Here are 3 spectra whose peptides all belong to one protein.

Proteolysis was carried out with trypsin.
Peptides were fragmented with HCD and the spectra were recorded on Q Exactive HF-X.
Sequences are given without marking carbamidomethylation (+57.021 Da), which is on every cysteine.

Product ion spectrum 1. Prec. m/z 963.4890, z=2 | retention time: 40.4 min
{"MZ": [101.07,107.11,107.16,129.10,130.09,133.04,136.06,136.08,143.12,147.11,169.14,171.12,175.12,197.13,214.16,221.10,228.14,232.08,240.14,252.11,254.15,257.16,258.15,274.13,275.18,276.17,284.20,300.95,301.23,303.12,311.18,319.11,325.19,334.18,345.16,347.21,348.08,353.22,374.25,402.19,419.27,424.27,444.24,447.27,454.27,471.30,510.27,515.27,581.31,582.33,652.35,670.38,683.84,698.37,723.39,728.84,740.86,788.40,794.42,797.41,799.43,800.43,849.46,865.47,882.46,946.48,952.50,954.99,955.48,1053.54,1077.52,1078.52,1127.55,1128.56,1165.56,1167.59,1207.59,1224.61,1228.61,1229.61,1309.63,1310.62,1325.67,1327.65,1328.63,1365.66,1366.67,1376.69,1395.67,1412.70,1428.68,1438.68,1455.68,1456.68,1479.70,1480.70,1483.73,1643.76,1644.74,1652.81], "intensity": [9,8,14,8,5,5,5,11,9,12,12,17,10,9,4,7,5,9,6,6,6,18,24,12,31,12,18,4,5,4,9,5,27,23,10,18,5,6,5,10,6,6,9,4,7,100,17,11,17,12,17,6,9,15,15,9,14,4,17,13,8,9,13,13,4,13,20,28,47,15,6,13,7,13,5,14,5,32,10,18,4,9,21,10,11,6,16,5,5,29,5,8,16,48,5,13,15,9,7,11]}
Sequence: YGIINHTYDSYQPVQK
How sure: near certain
Other contenders: nothing close
What each peak is:
* 101.07 = imm Q
* 129.10 = y1-H2O+
* 130.09 = y1-NH3+
* 136.08 = imm Y
* 147.11 = y1+
* 221.10 = b2+
* 257.16 = y2-H2O+
* 258.15 = y2-NH3+
* 275.18 = y2+
* 284.20 = internal GII
* 325.19 = internal QPV
* 334.18 = b3+
* 374.25 = y3+
* 419.27 = a4+
* 447.27 = b4+
* 454.27 = y4-NH3+
* 471.30 = y4+
* 582.33 = y5-NH3+
* 670.38 = a6+
* 698.37 = b6+
* 799.43 = b7+
* 849.46 = y7+
* 946.48 = y8-H2O+
* 1077.52 = b9+
* 1127.55 = y9+
* 1228.61 = y10+
* 1365.66 = y11+
* 1455.68 = b12+
* 1479.70 = y12+

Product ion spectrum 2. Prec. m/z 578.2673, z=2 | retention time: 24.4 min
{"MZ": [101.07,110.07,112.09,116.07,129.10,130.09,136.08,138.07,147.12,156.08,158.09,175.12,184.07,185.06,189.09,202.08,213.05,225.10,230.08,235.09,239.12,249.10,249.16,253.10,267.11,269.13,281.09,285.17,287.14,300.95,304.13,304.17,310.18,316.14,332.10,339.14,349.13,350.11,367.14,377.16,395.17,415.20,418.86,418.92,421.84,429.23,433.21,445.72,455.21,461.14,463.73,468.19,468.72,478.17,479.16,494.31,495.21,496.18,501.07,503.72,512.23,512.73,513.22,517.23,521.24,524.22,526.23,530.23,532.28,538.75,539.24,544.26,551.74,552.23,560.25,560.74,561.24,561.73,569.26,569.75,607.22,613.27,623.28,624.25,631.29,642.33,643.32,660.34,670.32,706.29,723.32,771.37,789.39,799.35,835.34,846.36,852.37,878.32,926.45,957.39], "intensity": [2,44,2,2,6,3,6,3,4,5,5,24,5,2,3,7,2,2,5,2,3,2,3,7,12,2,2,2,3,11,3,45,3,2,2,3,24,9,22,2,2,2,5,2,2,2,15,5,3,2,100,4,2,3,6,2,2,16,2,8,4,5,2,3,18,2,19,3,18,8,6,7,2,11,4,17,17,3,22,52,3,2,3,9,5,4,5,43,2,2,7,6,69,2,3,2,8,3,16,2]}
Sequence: NDHEQVEER
How sure: near certain
Other contenders: nothing close
What each peak is:
* 101.07 = imm Q
* 110.07 = imm H
* 112.09 = imm R-NH3
* 158.09 = y1-NH3+
* 175.12 = y1+
* 202.08 = a2+
* 213.05 = b2-NH3+
* 225.10 = internal DH-CO
* 230.08 = b2+
* 239.12 = internal HE-CO
* 249.10 = internal HE-H2O
* 253.10 = internal DH
* 267.11 = internal HE
* 287.14 = y2-NH3+
* 304.17 = y2+
* 339.14 = a3+
* 349.13 = b3-H2O+
* 350.11 = b3-NH3+
* 367.14 = b3+
* 377.16 = internal HEQ-H2O
* 395.17 = internal HEQ
* 415.20 = y3-H2O+
* 433.21 = y3+
* 455.21 = y7-NH3++
* 463.73 = y7++
* 468.19 = a4+
* 478.17 = b4-H2O+
* 479.16 = b4-NH3+
* 496.18 = b4+
* 512.23 = y8-H2O++
* 512.73 = y8-NH3++
* 521.24 = y8++
* 532.28 = y4+
* 569.26 = p-H2O++
* 569.75 = p-NH3++
* 607.22 = b5-NH3+
* 624.25 = b5+
* 642.33 = y5-H2O+
* 643.32 = y5-NH3+
* 660.34 = y5+
* 706.29 = b6-NH3+
* 723.32 = b6+
* 771.37 = y6-H2O+
* 789.39 = y6+
* 835.34 = b7-NH3+
* 852.37 = b7+
* 926.45 = y7+

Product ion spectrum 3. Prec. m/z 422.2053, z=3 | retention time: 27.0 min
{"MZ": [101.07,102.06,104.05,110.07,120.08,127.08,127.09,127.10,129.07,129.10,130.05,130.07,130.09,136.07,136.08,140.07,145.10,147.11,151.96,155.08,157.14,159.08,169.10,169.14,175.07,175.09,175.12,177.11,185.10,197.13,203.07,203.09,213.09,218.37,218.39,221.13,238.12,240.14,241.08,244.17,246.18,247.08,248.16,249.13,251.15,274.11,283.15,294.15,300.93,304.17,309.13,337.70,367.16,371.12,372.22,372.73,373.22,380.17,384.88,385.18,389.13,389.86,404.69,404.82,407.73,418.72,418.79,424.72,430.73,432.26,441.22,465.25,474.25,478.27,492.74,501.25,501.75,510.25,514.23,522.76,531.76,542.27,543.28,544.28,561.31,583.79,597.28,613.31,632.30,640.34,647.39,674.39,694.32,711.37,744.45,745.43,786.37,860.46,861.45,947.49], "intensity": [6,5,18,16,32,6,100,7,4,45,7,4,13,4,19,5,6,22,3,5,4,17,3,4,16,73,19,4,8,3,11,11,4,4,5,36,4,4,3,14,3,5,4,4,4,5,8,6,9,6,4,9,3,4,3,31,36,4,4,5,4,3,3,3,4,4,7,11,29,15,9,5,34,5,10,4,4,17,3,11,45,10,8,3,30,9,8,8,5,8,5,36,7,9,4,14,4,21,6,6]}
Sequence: AMDSN[Deamidated]AIEKER
How sure: near certain
Other contenders: nothing close
What each peak is:
* 102.06 = imm E
* 104.05 = imm M
* 175.09 = a2+
* 175.12 = y1+
* 203.09 = b2+
* 274.11 = internal SN[Deamidated]A
* 304.17 = y2+
* 337.70 = y5++
* 373.22 = y6++
* 389.13 = internal DSN[Deamidated]A
* 430.73 = y7++
* 432.26 = y3+
* 465.25 = y8-H2O++
* 474.25 = y8++
* 522.76 = y9-H2O++
* 531.76 = y9++
* 544.28 = y4-NH3+
* 561.31 = y4+
* 597.28 = y10++
* 674.39 = y5+
* 745.43 = y6+
* 860.46 = y7+
* 947.49 = y8+

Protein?
Large ribosomal subunit assembly factor BipA (typA, A0A1D2L7H3, Brochothrix thermosphacta).

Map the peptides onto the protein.
NDHEQVEER (35-43), AMDSNAIEKER (44-54), YGIINHTYDSYQPVQK (466-481).

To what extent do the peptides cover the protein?
36 of 609 amino acid residues (6%).